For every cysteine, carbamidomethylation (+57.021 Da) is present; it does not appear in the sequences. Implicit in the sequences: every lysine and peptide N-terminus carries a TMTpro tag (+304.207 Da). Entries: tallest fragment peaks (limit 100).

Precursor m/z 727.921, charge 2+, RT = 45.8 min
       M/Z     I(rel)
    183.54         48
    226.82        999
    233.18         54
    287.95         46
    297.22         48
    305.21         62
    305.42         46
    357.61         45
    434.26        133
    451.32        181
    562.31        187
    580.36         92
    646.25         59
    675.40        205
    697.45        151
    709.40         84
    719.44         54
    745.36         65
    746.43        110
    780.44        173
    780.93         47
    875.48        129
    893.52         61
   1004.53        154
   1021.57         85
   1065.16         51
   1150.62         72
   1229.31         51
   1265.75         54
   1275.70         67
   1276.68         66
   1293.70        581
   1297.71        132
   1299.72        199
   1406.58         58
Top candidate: EQLAEEK
Estimated confidence: 0.99
Molecular formula: C51[13C]14H109N11[15N]4O21; Monoisotopic mass: 1453.8274 Da; Intensity explained: 36%; Neutral mass: 1453.827 Da; Residues the ladder does not order: none
Labelled peaks: 305.21 is cleaved tag; 434.26 is b1+; 451.32 is y1+; 562.31 is b2+; 580.36 is y2+; 675.40 is b3+; 709.40 is y3+; 746.43 is b4+; 780.44 is y4+; 875.48 is b5+; 893.52 is y5+; 1004.53 is b6+; 1021.57 is y6+

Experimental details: The digesting enzyme was trypsin. Data were collected on Orbitrap Fusion Lumos.